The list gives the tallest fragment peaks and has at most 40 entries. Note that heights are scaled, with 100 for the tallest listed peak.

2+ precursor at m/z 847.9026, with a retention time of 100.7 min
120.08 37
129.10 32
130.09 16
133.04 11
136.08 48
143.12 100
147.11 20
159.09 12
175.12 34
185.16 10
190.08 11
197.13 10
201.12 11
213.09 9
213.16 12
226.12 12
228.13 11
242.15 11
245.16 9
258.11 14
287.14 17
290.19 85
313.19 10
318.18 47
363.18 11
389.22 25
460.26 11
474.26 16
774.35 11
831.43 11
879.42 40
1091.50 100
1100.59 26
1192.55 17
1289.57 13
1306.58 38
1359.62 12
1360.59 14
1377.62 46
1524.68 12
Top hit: [+57.0215]-IFANTPDSGC[+57.0215]VLGMR
Conf.: likely, 75%
Ions assigned: 120.08: F immonium, 133.04: C(cam) immonium, 143.12: a1, 175.12: y1, 185.16: internal VL-28, 213.09: internal PD, 213.16: internal VL, 287.14: internal ANT, 290.19: a2, 318.18: b2, 363.18: y3, 389.22: b3, 879.42: y8, 1091.50: y10, 1192.55: y11, 1289.57: y12-17, 1306.58: y12, 1359.62: y13-18, 1360.59: y13-17, 1377.62: y13, 1524.68: y14

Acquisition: The origin of the sample is Mus musculus. Recorded for this sample: genotype: wild type. Enzyme used for proteolysis: trypsin. These are HCD spectra acquired on Q Exactive Plus.